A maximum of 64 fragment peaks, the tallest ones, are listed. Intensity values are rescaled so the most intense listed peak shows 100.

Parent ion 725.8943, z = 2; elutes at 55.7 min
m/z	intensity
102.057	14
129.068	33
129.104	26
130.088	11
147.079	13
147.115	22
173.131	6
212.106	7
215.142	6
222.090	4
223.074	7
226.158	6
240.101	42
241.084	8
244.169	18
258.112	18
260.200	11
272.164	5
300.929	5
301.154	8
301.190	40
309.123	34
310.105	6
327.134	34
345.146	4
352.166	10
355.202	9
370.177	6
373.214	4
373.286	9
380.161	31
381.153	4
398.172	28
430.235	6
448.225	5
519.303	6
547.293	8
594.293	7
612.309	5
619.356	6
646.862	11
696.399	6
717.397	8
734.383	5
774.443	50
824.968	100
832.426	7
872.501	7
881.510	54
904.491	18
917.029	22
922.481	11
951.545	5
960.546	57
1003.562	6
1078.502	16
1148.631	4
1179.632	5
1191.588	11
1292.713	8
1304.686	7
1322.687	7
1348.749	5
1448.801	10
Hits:
- KGDFVGIDMDLLK, 0.99
Formula: C65H107N15O20S
Theoretical neutral mass: 1449.7538 Da
Mass error: +14.0 ppm
Intensity explained: 19%
Cleavages seen: 9 of 12
Neutral mass: 1449.774 Da
Fragment annotation:
102.057	14	n/a
129.068	33	n/a
129.104	26	y1-H2O
130.088	11	y1-NH3
147.079	13	n/a
147.115	22	y1
173.131	6	n/a
212.106	7	n/a
215.142	6	n/a
222.090	4	n/a
223.074	7	n/a
226.158	6	n/a
240.101	42	n/a
241.084	8	n/a
244.169	18	n/a
258.112	18	n/a
260.200	11	y2
272.164	5	n/a
300.929	5	n/a
301.154	8	b3
301.190	40	n/a
309.123	34	n/a
310.105	6	n/a
327.134	34	n/a
345.146	4	n/a
352.166	10	n/a
355.202	9	n/a
370.177	6	n/a
373.214	4	n/a
373.286	9	y3
380.161	31	n/a
381.153	4	n/a
398.172	28	n/a
430.235	6	n/a
448.225	5	b4
519.303	6	a5
547.293	8	b5
594.293	7	n/a
612.309	5	n/a
619.356	6	y5
646.862	11	n/a
696.399	6	n/a
717.397	8	b7
734.383	5	y6
774.443	50	n/a
824.968	100	n/a
832.426	7	b8
872.501	7	n/a
881.510	54	n/a
904.491	18	y8
917.029	22	n/a
922.481	11	n/a
951.545	5	n/a
960.546	57	n/a
1003.562	6	y9
1078.502	16	b10
1148.631	4	n/a
1179.632	5	n/a
1191.588	11	b11
1292.713	8	n/a
1304.686	7	n/a
1322.687	7	y12
1348.749	5	n/a
1448.801	10	n/a

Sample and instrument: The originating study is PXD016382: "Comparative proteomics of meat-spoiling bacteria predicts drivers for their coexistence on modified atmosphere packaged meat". Sample details: material: bacterial cells; medium: meat simulation medium; time: exponential growth phase. Proteins were cut into peptides with trypsin. Acquired on Q Exactive HF-X with HCD.